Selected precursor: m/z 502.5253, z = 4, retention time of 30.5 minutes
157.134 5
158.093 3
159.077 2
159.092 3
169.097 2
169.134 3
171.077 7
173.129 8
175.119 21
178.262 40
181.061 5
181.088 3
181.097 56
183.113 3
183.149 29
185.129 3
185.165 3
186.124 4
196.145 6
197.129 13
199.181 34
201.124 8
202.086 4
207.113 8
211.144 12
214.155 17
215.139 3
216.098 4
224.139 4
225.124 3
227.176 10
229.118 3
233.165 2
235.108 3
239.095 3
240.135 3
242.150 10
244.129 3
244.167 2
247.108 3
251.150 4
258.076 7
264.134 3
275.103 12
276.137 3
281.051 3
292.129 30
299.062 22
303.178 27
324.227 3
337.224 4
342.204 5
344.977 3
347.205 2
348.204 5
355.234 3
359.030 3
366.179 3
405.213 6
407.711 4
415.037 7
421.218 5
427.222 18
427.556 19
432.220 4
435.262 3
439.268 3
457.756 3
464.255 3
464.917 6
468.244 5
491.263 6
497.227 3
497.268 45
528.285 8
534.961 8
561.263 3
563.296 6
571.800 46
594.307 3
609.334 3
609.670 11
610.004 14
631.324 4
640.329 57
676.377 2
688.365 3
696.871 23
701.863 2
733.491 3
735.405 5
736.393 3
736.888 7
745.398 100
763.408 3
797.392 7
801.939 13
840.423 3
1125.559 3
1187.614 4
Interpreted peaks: 175.119 = y1 +R, 303.178 = y2 +Q, 432.220 = y3 +E, 561.263 = y4 +E, 407.711 = y6²⁺ +PR, 464.255 = y7²⁺ +I, 528.285 = y8²⁺ +Q, 571.800 = y9²⁺ +S, 640.329 = y10²⁺ +H, 427.222 = y10³⁺, 696.871 = y11²⁺ +L, 464.917 = y11³⁺, 745.398 = y12²⁺ +P, 497.268 = y12³⁺, 801.939 = y13²⁺ +L, 534.961 = y13³⁺, 292.129 = b2 +YQ, 405.213 = b3 +I, 158.093 = y1-NH3, 797.392 = y6-NH3, 1125.559 = y9-NH3, 631.324 = y10-H2O²⁺, 688.365 = y11-NH3²⁺, 736.393 = y12-H2O²⁺, 736.888 = y12-NH3²⁺, 275.103 = b2-NH3, 264.134 = a2, 183.149 = int. LP-CO, 199.181 = int. IL-CO, 211.144 = int. LP, 214.155 = int. QI-CO, 216.098 = int. SQ, 227.176 = int. IL, 242.150 = int. QI, 251.150 = int. LH, 324.227 = int. ILP, 348.204 = int. PLH, 355.234 = int. QIL, 563.296 = int. PLHSQ, 676.377 = int. PLHSQI, 427.556 = y10³⁺ isotope
Putative peptide: YQILPLHSQIPREEQR
Match probability: 99%
Alternatives: n/a
Modified residues: none | Molecular formula: C89H143N27O26 | Calculated monoisotopic mass: 2006.0698 Da | Precursor error: +1.2 ppm | Intensity explained: 64% | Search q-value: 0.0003 | Source protein: ATP-dependent RNA helicase A (DHX9, Q08211) | Protein positions: 681-696 | Taxon: Homo sapiens | Observed mass: 2006.072 Da | Order taken from the database: Y1-Q2, P11-R12

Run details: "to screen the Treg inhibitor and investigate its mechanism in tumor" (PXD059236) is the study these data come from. The sample comes from Homo sapiens. Enzyme used for proteolysis: trypsin. The mass spectrometer used was Orbitrap Fusion Lumos, with HCD as the fragmentation method.